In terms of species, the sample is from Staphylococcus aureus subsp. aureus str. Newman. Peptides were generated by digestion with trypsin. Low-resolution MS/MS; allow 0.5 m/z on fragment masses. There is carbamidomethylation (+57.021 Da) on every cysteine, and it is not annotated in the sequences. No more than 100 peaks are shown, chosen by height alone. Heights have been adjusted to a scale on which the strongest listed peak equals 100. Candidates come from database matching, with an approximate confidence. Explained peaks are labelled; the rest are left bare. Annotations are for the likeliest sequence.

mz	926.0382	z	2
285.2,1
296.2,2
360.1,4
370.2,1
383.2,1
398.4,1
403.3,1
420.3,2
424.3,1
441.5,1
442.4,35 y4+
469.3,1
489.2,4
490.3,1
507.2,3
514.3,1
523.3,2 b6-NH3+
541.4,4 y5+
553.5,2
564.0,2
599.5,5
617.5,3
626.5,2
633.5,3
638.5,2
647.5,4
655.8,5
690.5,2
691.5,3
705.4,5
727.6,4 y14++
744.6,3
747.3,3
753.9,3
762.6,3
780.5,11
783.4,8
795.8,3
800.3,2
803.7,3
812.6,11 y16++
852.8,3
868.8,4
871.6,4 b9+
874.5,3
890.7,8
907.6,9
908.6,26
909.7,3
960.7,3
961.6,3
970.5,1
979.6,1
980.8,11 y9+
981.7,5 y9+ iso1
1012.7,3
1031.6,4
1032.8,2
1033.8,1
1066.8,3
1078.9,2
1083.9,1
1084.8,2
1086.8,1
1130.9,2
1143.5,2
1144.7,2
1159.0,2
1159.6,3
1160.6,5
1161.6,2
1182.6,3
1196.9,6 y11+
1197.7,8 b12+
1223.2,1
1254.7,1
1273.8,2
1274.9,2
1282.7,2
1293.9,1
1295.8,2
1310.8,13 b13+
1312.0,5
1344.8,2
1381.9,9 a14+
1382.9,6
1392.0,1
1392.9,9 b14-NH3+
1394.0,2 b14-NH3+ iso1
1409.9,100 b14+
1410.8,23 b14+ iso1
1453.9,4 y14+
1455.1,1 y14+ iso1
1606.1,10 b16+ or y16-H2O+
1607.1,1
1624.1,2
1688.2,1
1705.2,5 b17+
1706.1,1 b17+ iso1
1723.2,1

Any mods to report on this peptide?
No, none.

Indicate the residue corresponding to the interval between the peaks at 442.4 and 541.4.
The step is 99.0; valine (V) has residue mass 99.1 and matches it.

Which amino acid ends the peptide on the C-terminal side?
Lysine, symbol K.

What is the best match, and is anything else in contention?
NIGIAADTDRGLLVPVVK (prob. 99%)